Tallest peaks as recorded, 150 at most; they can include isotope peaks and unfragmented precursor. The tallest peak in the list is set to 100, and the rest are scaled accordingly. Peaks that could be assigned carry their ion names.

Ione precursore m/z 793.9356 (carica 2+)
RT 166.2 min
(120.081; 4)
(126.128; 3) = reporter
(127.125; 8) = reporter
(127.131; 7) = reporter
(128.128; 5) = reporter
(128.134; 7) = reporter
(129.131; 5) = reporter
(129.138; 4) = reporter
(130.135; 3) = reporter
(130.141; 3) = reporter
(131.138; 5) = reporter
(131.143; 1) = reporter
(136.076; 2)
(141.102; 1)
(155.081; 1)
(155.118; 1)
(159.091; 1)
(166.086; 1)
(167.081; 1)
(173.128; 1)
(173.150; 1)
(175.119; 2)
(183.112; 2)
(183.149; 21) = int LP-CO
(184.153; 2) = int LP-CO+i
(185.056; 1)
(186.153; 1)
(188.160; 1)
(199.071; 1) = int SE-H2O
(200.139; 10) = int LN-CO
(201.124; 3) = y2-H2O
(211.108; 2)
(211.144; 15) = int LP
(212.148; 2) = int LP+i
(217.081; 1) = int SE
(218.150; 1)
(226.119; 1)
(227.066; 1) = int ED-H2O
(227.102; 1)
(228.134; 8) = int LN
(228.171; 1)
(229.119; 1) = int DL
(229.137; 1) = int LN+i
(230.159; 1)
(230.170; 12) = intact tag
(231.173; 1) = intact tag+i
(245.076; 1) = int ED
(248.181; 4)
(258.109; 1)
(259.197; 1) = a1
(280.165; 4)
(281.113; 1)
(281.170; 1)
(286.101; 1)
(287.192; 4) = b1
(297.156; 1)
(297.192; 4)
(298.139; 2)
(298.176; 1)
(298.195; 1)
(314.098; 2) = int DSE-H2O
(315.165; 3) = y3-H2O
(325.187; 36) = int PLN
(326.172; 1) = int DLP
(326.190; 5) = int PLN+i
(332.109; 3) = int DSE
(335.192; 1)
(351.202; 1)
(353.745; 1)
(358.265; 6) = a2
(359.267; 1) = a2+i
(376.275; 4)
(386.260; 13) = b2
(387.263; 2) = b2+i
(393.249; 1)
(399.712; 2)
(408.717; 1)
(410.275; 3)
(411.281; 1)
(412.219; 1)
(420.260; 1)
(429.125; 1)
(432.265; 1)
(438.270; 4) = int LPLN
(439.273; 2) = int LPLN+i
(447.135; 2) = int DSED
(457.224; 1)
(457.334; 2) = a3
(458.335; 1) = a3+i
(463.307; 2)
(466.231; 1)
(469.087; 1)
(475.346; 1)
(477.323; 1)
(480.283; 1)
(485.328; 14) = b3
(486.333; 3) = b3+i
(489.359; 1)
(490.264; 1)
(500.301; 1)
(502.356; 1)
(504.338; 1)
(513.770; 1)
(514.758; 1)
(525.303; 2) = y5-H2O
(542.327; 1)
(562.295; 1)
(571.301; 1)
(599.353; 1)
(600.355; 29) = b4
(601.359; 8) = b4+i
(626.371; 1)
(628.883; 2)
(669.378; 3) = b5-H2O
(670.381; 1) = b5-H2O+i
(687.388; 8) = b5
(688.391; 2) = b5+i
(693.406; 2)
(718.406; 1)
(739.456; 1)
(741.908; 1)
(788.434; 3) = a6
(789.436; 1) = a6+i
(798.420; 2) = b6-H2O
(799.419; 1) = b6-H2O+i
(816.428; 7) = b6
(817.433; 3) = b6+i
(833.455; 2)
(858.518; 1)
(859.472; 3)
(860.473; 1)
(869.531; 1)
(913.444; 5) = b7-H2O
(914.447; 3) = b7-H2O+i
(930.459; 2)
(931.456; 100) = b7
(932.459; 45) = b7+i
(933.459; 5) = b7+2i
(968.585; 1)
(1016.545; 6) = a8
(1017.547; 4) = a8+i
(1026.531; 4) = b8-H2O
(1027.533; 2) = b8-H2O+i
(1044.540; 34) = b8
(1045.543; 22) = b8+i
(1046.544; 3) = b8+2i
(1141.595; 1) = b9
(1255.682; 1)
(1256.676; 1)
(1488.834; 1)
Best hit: (+229.16)-GVVDSEDLPLNIS
Conf.: 70%
Not ruled out: (+229.16)-GVVDSEDIPLNLS [15%]
Mass alone cannot separate the I and L versions.
Precursor neutral mass: 1585.857 Da

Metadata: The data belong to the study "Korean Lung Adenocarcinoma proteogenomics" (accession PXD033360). Species: Homo sapiens. Recorded for this sample: material: lung tissue; clinical group: never-smoker lung adenocarcinoma without EGFR or ALK alteration; extract: tryptic peptides, high-pH reversed-phase fraction, global proteome; fraction: 10. Peptides were produced with trypsin as the protease. Precursors were fragmented using HCD; instrument: Q Exactive.